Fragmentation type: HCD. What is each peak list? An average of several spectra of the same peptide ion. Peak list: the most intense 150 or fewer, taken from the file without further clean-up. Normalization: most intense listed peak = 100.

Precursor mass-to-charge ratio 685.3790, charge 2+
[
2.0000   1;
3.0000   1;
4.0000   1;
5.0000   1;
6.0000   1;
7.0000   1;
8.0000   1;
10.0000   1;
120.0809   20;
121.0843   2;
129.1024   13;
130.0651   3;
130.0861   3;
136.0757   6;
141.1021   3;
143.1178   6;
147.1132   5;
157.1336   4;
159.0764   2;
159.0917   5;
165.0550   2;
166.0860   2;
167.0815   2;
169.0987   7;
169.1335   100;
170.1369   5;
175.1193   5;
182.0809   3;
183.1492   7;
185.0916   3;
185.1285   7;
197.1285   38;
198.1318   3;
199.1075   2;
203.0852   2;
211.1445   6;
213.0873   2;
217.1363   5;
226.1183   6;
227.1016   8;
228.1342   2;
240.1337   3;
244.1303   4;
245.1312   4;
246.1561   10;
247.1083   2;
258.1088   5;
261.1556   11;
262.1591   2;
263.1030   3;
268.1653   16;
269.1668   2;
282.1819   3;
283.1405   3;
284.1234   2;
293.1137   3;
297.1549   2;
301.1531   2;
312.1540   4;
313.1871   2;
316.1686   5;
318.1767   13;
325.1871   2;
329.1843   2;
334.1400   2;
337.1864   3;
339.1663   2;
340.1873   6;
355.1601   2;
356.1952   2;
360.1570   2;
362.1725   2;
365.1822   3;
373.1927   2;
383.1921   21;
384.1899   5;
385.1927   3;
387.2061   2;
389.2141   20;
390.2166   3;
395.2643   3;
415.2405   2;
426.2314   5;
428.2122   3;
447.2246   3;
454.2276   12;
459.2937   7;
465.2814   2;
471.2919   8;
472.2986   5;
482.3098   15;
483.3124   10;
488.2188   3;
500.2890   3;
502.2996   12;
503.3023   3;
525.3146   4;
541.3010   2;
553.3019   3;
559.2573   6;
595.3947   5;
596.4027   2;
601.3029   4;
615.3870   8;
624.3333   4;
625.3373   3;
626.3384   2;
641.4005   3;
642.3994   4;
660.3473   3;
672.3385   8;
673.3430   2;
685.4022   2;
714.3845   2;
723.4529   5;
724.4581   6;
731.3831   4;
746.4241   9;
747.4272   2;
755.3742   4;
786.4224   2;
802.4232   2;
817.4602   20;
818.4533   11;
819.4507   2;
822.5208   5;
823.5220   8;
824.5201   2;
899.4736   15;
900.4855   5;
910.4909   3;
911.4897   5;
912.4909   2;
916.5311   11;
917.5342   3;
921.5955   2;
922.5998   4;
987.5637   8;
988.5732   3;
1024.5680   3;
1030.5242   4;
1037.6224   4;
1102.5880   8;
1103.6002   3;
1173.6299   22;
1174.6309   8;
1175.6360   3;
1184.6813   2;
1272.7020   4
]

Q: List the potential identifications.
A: PVADAVAMLLAGNK - 0.99

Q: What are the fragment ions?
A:
a2	169.1335
b2	197.1285
y12	1173.6299
b4	383.1921
y4	389.2141
y8	817.4602
b3	268.1653
y1-H2O	129.1024
y3	318.1767
y5	502.2996
b5	454.2276
y8 isotope	818.4533
y9	916.5311
y2	261.1556
y7	746.4241
y12 isotope	1174.6309
y11	1102.5880
y6	615.3870
y10	987.5637
internal LA	185.1285
a5	426.2314
internal ML-CO	217.1363
b4 isotope	384.1899
y1	147.1132
a2 isotope	170.1369
internal AML	316.1686
internal ADA	258.1088
internal LA-CO	157.1336
y13	1272.7020
b7	624.3333
y2-NH3	244.1303
b8	755.3742
internal ML	245.1312
b2 isotope	198.1318
y11 isotope	1103.6002
b6	553.3019
y9 isotope	917.5342
y12 2nd isotope	1175.6360
y10 isotope	988.5732
b4 2nd isotope	385.1927
b7 isotope	625.3373
y5 isotope	503.3023
b4-H2O	365.1822
y4 isotope	390.2166
y1-NH3	130.0861
y8 2nd isotope	819.4507
internal AVAM	373.1927
y3-NH3	301.1531
y7 isotope	747.4272
b3 isotope	269.1668
internal AM	203.0852
y2 isotope	262.1591
internal VAML	415.2405
b7 2nd isotope	626.3384
internal LAGN	356.1952

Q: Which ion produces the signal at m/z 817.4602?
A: At m/z 817.4602: y8, corresponding to the last 8 residues (AMLLAGNK), charge 1+.